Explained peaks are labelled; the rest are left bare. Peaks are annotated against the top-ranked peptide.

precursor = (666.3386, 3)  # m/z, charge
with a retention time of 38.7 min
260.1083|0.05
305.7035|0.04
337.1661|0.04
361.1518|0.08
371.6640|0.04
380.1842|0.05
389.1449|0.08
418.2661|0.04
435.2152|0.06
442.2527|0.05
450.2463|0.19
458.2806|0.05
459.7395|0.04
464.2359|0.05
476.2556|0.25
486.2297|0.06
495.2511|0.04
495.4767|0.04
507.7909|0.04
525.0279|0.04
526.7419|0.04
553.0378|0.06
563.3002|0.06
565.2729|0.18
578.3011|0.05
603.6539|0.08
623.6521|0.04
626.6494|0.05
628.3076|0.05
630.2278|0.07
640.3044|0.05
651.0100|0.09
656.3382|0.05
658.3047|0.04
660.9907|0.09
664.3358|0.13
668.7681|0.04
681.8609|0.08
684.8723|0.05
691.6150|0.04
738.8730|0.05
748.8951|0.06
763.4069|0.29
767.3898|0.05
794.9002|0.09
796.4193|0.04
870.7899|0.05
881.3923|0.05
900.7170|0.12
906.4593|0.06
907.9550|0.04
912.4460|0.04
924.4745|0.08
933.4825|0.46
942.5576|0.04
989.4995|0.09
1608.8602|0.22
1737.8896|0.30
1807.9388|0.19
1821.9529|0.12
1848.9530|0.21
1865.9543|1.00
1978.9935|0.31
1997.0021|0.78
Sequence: no peptide assigned

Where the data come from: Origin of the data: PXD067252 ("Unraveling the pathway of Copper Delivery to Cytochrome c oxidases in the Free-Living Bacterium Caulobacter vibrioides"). The sample analysed here came from Caulobacter vibrioides NA1000. Digested with trypsin. The data come from timsTOF Pro.